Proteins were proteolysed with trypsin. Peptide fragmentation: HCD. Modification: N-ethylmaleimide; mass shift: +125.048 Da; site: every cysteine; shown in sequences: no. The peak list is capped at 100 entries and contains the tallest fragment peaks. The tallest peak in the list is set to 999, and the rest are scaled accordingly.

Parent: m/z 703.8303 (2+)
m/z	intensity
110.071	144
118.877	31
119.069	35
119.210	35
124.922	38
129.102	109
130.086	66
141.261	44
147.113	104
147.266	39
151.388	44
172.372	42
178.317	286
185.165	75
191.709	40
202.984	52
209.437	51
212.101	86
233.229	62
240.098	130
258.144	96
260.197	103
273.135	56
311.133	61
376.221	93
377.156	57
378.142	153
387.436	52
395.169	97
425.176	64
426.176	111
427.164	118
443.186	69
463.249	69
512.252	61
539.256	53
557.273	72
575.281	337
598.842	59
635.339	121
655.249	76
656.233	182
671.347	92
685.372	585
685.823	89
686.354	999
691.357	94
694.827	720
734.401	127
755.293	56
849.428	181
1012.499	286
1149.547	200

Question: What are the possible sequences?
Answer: QEHYDVATSTQK (high)

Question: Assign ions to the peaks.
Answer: 694.827 [prec-H2O++] | 575.281 [y(10)++] | 1012.499 [y(9)] | 1149.547 [y(10)] | 656.233 [b(5)-NH3] | 849.428 [y(8)] | 378.142 [b(3)-NH3] | 110.071 [imm(H)] | 240.098 [b(2)-H2O] | 734.401 [y(7)] | 635.339 [y(6)] | 129.102 [y(1)-H2O] | 147.113 [y(1)] | 395.169 [b(3)] | 258.144 [y(2)-NH3] | 376.221 [y(3)] | 655.249 [b(5)-H2O] | 463.249 [y(4)] | 130.086 [y(1)-NH3] | 377.156 [b(3)-H2O] | 755.293 [b(6)-NH3]

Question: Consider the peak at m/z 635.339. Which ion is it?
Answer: The identity of the m/z 635.339 peak is y(6): the last 6 residues (ATSTQK), charge 1+.

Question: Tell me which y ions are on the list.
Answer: y1, y3, y4, y6, y7, y8, y9 and y10.

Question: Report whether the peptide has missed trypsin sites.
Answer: None.